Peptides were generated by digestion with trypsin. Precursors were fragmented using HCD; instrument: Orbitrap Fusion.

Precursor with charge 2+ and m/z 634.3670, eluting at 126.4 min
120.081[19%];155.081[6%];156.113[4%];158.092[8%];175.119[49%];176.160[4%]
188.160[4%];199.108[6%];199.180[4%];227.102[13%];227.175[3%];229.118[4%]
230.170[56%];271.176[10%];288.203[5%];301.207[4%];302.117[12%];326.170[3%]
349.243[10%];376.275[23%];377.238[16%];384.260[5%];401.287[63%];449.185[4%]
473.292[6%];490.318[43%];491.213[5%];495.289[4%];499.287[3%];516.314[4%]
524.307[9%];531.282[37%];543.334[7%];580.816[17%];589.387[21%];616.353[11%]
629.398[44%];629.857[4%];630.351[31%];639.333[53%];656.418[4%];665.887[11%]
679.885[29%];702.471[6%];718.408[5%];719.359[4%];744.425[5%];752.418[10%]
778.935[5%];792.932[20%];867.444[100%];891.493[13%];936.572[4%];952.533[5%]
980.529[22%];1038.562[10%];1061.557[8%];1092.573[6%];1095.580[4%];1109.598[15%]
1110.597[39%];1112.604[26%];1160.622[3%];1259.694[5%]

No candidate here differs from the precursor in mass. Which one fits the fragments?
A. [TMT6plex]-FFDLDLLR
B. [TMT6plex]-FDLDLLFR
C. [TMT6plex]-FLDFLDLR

It's A: [TMT6plex]-FFDLDLLR.

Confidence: 99%
Peak labels:
120.081 → F immonium
158.092 → y1-NH3
175.119 → y1
199.180 → LL-CO internal
227.175 → LL internal
229.118 → DL internal
230.170 → whole tag
271.176 → y2-NH3
288.203 → y2
349.243 → a1
377.238 → b1
384.260 → y3-NH3
401.287 → y3
491.213 → FDLD internal
499.287 → y4-NH3
516.314 → y4
524.307 → b2
629.398 → y5
639.333 → b3
744.425 → y6
752.418 → b4
867.444 → b5
891.493 → y7
952.533 → a6
980.529 → b6